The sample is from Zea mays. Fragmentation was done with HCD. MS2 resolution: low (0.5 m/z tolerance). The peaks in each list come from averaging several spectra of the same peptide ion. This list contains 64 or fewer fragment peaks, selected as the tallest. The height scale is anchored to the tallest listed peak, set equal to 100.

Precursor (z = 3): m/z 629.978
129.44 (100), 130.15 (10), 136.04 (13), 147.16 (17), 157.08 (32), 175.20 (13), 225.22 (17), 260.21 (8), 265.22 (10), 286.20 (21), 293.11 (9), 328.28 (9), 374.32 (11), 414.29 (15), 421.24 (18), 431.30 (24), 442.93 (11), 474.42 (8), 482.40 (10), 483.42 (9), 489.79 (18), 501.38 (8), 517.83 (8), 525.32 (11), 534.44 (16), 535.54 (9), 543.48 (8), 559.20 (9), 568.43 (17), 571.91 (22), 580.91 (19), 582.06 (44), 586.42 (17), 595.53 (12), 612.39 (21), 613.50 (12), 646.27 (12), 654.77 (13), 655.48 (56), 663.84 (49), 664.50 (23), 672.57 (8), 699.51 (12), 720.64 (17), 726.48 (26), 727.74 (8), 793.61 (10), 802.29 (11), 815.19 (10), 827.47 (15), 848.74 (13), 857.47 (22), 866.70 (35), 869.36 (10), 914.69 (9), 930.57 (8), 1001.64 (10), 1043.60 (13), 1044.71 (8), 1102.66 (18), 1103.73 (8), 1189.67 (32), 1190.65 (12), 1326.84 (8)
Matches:
1. GVEYIHSTSSTASHGNIK 99%
Theoretical neutral mass: 1886.9123 Da
Explained intensity: 54%
Peak annotations:
y1	147.16
y2	260.21
y3	374.32
y4	431.30
y5	568.43
y6	655.48
y6 2+	328.28
y7	726.48
y8	827.47
y10	1001.64
y10 2+	501.38
y11	1102.66
y12	1189.67
y12 2+	595.53
y13	1326.84
y13 2+	663.84
y15 2+	802.29
y16 2+	866.70
b2	157.08
b3	286.20
b6	699.51
b11 2+	582.06
b16 2+	815.19
y1-NH3	130.15
y12-H2O 2+	586.42
a4	421.24
y4-NH3 or y8 2+	414.29
y14 2+ or b14-H2O 2+	720.64
immonium Y	136.04
y11 13C	1103.73
y12 13C	1190.65